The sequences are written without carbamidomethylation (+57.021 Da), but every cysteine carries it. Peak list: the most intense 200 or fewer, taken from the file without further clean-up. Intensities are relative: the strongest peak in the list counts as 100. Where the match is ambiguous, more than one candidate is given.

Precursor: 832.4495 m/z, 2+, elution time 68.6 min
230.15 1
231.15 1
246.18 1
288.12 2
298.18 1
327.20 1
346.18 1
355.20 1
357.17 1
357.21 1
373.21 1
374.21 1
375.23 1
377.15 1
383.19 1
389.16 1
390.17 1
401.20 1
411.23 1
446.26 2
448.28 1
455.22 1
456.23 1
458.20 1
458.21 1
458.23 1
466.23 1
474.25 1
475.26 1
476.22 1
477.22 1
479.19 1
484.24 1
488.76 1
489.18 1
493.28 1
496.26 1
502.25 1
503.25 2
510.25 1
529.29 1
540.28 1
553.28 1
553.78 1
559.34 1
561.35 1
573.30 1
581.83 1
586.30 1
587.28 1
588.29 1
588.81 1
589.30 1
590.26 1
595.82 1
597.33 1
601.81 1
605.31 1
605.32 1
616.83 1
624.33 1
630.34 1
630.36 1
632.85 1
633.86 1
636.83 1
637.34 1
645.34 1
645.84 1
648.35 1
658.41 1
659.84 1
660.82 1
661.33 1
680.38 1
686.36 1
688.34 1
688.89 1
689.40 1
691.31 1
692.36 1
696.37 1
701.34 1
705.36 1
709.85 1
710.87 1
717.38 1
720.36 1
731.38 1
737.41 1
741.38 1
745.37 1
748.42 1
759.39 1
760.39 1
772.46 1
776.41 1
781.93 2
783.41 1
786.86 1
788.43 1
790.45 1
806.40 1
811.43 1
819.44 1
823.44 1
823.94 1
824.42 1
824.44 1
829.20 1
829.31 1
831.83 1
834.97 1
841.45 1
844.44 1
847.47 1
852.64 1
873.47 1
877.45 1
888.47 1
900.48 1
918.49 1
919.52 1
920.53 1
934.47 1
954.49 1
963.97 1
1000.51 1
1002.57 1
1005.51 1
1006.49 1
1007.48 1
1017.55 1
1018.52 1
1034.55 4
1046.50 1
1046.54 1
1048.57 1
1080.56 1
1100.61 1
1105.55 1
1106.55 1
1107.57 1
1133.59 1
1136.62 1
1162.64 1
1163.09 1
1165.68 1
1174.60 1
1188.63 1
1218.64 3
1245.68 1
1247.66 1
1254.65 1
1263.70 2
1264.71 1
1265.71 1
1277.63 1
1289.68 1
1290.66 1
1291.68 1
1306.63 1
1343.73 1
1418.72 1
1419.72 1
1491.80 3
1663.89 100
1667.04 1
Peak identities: [(246.18, "y(2)+ +VK"), (375.23, "y(3)+ +E"), (446.26, "y(4)+ +A"), (559.34, "y(5)+ +I"), (658.41, "y(6)+ +V"), (772.46, "y(7)+ +N"), (919.52, "y(8)+ +F"), (1034.55, "y(9)+ +D"), (1162.64, "y(10)+ +K"), (581.83, "y(10)++"), (1263.70, "y(11)+ +T"), (688.89, "y(12)++ +I"), (1491.80, "y(13)+ +D"), (781.93, "y(14)++ +A"), (288.12, "b(3)+ +TAD"), (401.20, "b(4)+ +I"), (502.25, "b(5)+ +T"), (745.37, "b(7)+ +KD"), (1006.49, "b(9)+ +FN"), (1105.55, "b(10)+ +V"), (553.28, "b(10)++"), (1218.64, "b(11)+ +I"), (1289.68, "b(12)+ +A"), (645.34, "b(12)++"), (1418.72, "b(13)+ +E"), (709.85, "b(13)++"), (759.39, "b(14)++ +V"), (357.21, "y(3)-H2O+"), (1245.68, "y(11)-H2O+"), (680.38, "y(12)-NH3++"), (737.41, "y(13)-H2O++"), (383.19, "b(4)-H2O+"), (484.24, "b(5)-H2O+"), (636.83, "b(12)-NH3++"), (701.34, "b(13)-NH3++"), (373.21, "a(4)+"), (474.25, "a(5)+"), (717.38, "a(7)+"), (823.44, "precursor-H2O++"), (1663.89, "precursor+"), (327.20, "int NVI"), (377.15, "int DFN"), (476.22, "int DFNV"), (645.84, "b(12)++ isotope"), (689.40, "y(12)++ isotope"), (823.94, "precursor-H2O++ isotope"), (920.53, "y(8)+ isotope"), (1106.55, "b(10)+ isotope"), (1107.57, "b(10)+ 2nd isotope"), (1264.71, "y(11)+ isotope"), (1265.71, "y(11)+ 2nd isotope"), (1419.72, "b(13)+ isotope")]
Candidates, best first: {"TADITKDFNVIAEVK": "99%"}
Modified residues: none | Molecular formula: C74H122N18O25 | Calculated monoisotopic mass: 1662.8829 Da | Error: +1.0 ppm | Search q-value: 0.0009 | Organism: Flavobacterium johnsoniae | Cleavage: one end was not made by the enzyme | Residues the ladder does not order: none

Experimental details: The sample was prepared from Flavobacterium johnsoniae. Protease used: trypsin. Mass spectrometer: timsTOF Pro.